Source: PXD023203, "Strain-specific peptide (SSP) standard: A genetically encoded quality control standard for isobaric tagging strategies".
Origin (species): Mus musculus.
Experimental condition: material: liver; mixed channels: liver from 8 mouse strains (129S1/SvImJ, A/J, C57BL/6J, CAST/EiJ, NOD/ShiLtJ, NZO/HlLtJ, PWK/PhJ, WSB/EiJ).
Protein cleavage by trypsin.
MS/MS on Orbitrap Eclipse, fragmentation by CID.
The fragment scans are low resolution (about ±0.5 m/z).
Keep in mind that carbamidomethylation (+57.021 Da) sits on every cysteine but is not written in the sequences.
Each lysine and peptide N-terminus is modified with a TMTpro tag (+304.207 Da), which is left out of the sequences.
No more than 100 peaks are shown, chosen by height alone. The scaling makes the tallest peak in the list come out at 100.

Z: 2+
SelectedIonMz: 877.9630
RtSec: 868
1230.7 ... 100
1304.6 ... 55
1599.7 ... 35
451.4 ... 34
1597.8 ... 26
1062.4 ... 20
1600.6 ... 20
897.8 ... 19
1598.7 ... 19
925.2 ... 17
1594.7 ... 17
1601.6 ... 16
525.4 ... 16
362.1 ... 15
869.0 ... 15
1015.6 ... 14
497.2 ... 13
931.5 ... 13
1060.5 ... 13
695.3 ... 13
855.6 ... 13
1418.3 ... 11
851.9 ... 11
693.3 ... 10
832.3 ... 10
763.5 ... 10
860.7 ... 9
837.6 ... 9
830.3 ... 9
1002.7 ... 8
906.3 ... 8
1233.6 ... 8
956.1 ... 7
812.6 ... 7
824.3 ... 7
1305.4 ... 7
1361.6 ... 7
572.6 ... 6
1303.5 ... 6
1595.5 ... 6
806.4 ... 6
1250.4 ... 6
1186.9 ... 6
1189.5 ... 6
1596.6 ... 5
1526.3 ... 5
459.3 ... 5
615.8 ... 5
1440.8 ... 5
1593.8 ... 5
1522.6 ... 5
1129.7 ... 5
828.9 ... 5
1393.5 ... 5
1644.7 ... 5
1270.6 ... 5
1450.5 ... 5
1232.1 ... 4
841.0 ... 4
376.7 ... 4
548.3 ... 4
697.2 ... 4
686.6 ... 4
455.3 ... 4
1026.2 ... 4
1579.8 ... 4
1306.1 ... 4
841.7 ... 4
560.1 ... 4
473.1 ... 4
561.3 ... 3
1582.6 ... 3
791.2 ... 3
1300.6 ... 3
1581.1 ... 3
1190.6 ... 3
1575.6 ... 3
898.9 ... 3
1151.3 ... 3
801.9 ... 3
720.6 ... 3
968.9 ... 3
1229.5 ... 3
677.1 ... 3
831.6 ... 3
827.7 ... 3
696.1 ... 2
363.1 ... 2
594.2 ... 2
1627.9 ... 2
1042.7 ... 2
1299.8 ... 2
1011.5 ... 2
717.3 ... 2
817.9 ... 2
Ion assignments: 451.4: y(1) +K | 695.3: y(3) +ED | 824.3: y(4) +E | 925.2: y(5) +T | 1062.4: y(6) +H | 1230.7: y(8) +PA | 1393.5: y(9) +Y | 362.1: b(1) +G | 525.4: b(2) +Y | 693.3: b(4) +PA | 830.3: b(5) +H | 931.5: b(6) +T | 1060.5: b(7) +E | 1189.5: b(8) +E | 1304.6: b(9) +D | 548.3: y(2)-H2O | 806.4: y(4)-H2O | 497.2: a(2) | 594.2: a(3) | 869.0: precursor-H2O++ | 363.1: b(1) 13C | 1190.6: b(8) 13C
Candidates, best first: {"GYPAHTEEDK": "99%"}
PTMs: only the fixed ones | Chemical formula: C65[13C]14H121N15[15N]4O25 | Precursor error: -1.0 ppm | Matched intensity: 44% | Bonds covered: 8 of 9 | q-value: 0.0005 | Organism: Mus musculus | Precursor neutral mass: 1753.911 Da | Residues whose order the peaks leave open: P3-A4